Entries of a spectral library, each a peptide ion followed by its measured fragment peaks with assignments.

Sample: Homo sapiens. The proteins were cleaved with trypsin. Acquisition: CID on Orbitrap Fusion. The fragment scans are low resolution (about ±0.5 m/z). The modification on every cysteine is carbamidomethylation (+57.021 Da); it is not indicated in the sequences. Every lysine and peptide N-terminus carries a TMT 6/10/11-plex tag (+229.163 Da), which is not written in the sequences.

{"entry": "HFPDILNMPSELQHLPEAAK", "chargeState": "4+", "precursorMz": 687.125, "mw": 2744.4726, "peakList": [[363.9, 9, "b(4) 2+"], [372.7, 13, "y(5) 2+"], [376.2, 13, "y(1)"], [406.4, 5], [420.1, 13, "b(5) 2+"], [447.3, 8, "y(2)"], [476.8, 14, "b(6) 2+"], [514.0, 5], [517.1, 37, "y(12) 3+"], [518.1, 7], [519.7, 8], [534.0, 75, "b(7) 2+"], [534.8, 7], [560.5, 8], [561.4, 5], [570.3, 4], [585.2, 9], [585.9, 9], [590.9, 5], [599.2, 55, "b(8) 2+"], [599.9, 38], [618.9, 4], [630.7, 13], [643.4, 5], [647.5, 4], [658.9, 5], [662.4, 5], [668.2, 16, "b(15) 3+ or y(16)-H2O 3+"], [669.0, 4], [671.5, 5], [675.3, 8], [676.3, 6], [678.5, 15], [681.6, 4], [718.1, 4], [726.4, 17], [727.3, 8], [742.4, 4], [744.4, 21, "y(5)"], [745.4, 7, "y(5) isotope"], [766.0, 6], [767.4, 13, "b(18) 3+"], [774.9, 89, "y(12) 2+"], [775.6, 100], [785.1, 5], [791.2, 9], [799.8, 4], [806.2, 4], [839.6, 4], [840.6, 24, "y(13) 2+"], [841.6, 4], [842.6, 5], [897.6, 30, "y(14) 2+"], [927.4, 4], [928.7, 4], [945.2, 4], [952.5, 7, "b(6)"], [953.7, 5, "b(6) isotope"], [954.9, 6], [993.1, 4], [1001.5, 14, "b(15) 2+ or y(16)-H2O 2+"], [1066.5, 4, "b(7)"], [1197.6, 7, "b(8)"], [1198.6, 4, "b(8) isotope"]]}
Confidence: 99%

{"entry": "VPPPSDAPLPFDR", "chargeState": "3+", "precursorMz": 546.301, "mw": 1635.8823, "peakList": [[262.2, 1], [267.7, 1], [310.7, 1], [329.2, 4, "b(1)"], [340.2, 1], [354.3, 2], [372.8, 21, "y(6) 2+"], [376.2, 1], [402.6, 5], [408.3, 2], [411.8, 15, "b(6) 2+"], [438.3, 11, "b(7)-H2O 2+"], [447.3, 31, "b(7) 2+"], [458.5, 1], [465.7, 1], [472.5, 2], [473.3, 2], [486.7, 2], [495.7, 6, "b(8) 2+"], [514.1, 3], [528.3, 1], [529.4, 1], [534.3, 37, "y(4)"], [535.2, 5, "y(4) isotope"], [537.3, 2], [540.4, 100, "p-H2O 3+"], [541.2, 4], [543.5, 1], [552.4, 7, "b(9) 2+"], [565.2, 2], [571.3, 5], [575.7, 1], [618.8, 2], [647.3, 4, "y(5)"], [707.3, 2], [729.1, 2], [729.8, 2], [744.4, 43, "y(6)"], [745.3, 12, "y(6) isotope"], [815.4, 2, "y(7)"], [822.4, 5, "b(6)"], [823.4, 1, "b(6) isotope"], [875.3, 2], [893.4, 15, "b(7)"], [894.5, 4, "b(7) isotope"], [930.4, 1], [948.4, 1]]}
Confidence: 99%

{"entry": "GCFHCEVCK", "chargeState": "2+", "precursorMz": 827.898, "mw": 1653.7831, "peakList": [[287.1, 2, "b(1)"], [376.2, 11, "y(1)"], [419.2, 6, "a(2)"], [447.1, 14, "b(2)"], [519.3, 3, "y(2)-NH3"], [536.2, 24, "y(2)"], [566.2, 11, "a(3)"], [594.3, 10, "b(3)"], [635.3, 21, "y(3)"], [640.0, 2], [665.8, 4], [684.7, 2, "y(8) 2+"], [687.3, 2], [703.3, 7, "a(4)"], [713.2, 3, "b(4)-H2O"], [730.6, 2], [731.3, 20, "b(4)"], [732.4, 3, "b(4) isotope"], [741.8, 3], [746.5, 7, "y(4)-H2O"], [748.6, 3], [749.5, 21], [750.6, 22], [764.3, 15, "y(4)"], [773.4, 9], [782.3, 26], [783.1, 5], [787.4, 2], [795.5, 57], [796.4, 100], [797.2, 4], [800.2, 5], [804.9, 3], [819.1, 15, "p-H2O 2+"], [841.4, 2], [863.3, 4, "a(5)"], [881.1, 2], [891.3, 9, "b(5)"], [907.3, 2, "y(5)-NH3"], [924.4, 29, "y(5)"], [925.3, 4, "y(5) isotope"], [992.4, 3, "a(6)"], [1020.3, 33, "b(6)"], [1021.2, 3, "b(6) isotope"], [1061.4, 22, "y(6)"], [1062.4, 4, "y(6) isotope"], [1091.3, 8, "a(7)"], [1119.5, 21, "b(7)"], [1188.4, 8], [1208.5, 15, "y(7)"], [1279.4, 11, "b(8)"], [1296.6, 2], [1297.4, 13], [1368.5, 4, "y(8)"], [1425.6, 15], [1479.5, 2], [1480.5, 4], [1482.5, 5], [1496.7, 5], [1497.6, 32], [1498.6, 28], [1499.7, 18], [1500.6, 35], [1501.6, 4]]}
Confidence: 99%

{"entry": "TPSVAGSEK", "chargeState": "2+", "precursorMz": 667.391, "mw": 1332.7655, "peakList": [[230.2, 20], [287.2, 9], [303.1, 13, "a(1)"], [331.2, 37, "b(1)"], [376.2, 18, "y(1)"], [433.2, 5], [445.2, 8], [493.4, 7], [494.2, 19], [502.2, 8, "y(8) 2+"], [515.2, 5, "b(3)"], [586.4, 5, "a(4)"], [589.5, 5], [592.3, 7, "y(3)"], [595.5, 5], [603.2, 7], [613.3, 5], [614.3, 12, "b(4)"], [627.2, 5], [628.9, 5], [631.1, 11], [632.0, 5], [634.9, 17], [635.8, 12], [640.7, 9], [645.4, 42], [646.4, 12], [649.4, 33, "y(4)"], [654.6, 8], [655.6, 13], [656.5, 7], [658.4, 75, "p-H2O 2+"], [659.7, 7], [684.1, 12], [685.4, 9, "b(5)"], [689.7, 18], [697.9, 7], [707.1, 7], [715.6, 5], [719.2, 5], [720.3, 19, "y(5)"], [723.8, 6], [760.3, 11], [782.8, 11], [783.7, 13], [785.9, 7], [802.3, 9, "y(6)-NH3"], [804.3, 6], [822.7, 6], [824.9, 6], [829.3, 24, "b(7)"], [850.4, 7], [906.5, 6, "y(7)"], [924.2, 5], [934.9, 11], [958.4, 11, "b(8)"], [976.5, 6], [1003.5, 100, "y(8)"], [1004.5, 11, "y(8) isotope"], [1104.6, 5], [1176.6, 23], [1177.7, 6], [1178.5, 12], [1179.4, 8]]}
Confidence: 99%